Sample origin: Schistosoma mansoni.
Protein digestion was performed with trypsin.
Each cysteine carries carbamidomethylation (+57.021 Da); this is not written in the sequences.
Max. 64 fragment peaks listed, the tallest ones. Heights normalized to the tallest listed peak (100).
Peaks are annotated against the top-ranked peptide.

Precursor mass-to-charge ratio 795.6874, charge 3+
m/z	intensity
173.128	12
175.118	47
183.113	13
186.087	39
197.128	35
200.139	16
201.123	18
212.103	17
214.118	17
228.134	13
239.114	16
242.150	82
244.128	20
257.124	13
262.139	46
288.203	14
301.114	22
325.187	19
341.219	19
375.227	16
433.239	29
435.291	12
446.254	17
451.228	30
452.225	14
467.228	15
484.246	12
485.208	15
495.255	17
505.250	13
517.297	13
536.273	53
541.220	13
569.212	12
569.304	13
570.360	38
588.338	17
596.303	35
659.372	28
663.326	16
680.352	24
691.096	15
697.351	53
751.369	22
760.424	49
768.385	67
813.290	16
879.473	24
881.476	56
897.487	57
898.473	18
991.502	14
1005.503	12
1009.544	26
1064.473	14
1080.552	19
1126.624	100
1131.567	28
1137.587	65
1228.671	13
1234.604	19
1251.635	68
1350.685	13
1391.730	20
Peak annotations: [(262.139, "y2+"), (375.227, "y3+"), (446.254, "y4+"), (517.297, "y5+"), (588.338, "y6+"), (659.372, "y7+"), (760.424, "y8+"), (897.487, "y9+"), (186.087, "b2+"), (301.114, "b3+"), (569.212, "b5+"), (813.290, "b7+"), (244.128, "y2-H2O+"), (879.473, "y9-H2O+"), (541.220, "a5+"), (214.118, "int. AAA")]
Interpretation: NADMHEDM(+15.99)QETAVHTAAAALDK
Posterior probability: 0.98
Modified residues: oxidation on M8
Chemical formula: C96H153N29O38S2
Matched intensity: 24%
Bond coverage: 12 of 21
Residues the ladder does not order: N1-A2, M4-H5, E6-D7, M8-V13, D21-K22
Likely interfering peptide: AAVVNGAQLATYSQAK [z=2] - b3+ 242.150, b4+ 341.219, y4+ 433.239, y5+ 596.303, y6+ 697.351, y7+ 768.385, y8+ 881.476, y11+ 1137.587, y12+ 1251.635